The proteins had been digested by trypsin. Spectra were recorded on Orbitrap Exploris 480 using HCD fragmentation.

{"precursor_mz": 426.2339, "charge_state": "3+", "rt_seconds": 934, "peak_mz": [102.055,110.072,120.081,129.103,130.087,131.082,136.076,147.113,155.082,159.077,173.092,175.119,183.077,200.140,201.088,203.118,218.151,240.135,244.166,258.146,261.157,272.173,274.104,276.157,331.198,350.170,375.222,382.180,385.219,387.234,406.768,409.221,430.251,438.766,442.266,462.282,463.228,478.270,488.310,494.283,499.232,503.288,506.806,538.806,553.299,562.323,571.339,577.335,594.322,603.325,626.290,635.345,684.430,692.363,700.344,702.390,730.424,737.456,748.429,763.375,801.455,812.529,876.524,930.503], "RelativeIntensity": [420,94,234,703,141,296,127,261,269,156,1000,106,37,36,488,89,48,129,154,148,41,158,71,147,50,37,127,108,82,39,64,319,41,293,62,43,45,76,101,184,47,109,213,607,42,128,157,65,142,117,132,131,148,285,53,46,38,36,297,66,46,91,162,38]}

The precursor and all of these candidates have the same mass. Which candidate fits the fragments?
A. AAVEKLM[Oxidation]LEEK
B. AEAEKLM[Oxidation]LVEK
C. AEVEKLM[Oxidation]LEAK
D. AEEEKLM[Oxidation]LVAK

B - AEAEKLM[Oxidation]LVEK. Match counts for b and y ions: 3 for A, 12 for B, 6 for C and 7 for D.

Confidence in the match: near certain
Assignments:
147.113 → y1 +K
276.157 → y2 +E
375.222 → y3 +V
488.310 → y4 +L
635.345 → y5 +M[Oxidation]
748.429 → y6 +L
876.524 → y7 +K
438.766 → y7++
503.288 → y8++ +E
538.806 → y9++ +A
603.325 → y10++ +E
201.088 → b2 +AE
129.103 → y1-H2O
130.087 → y1-NH3
258.146 → y2-H2O
684.430 → y6-CH4SO
730.424 → y6-H2O
812.529 → y7-CH4SO
406.768 → y7-CH4SO++
430.251 → y7-NH3++
494.283 → y8-H2O++
506.806 → y9-CH4SO++
594.322 → y10-H2O++
183.077 → b2-H2O
173.092 → a2
442.266 → internal AEKL
102.055 → imm E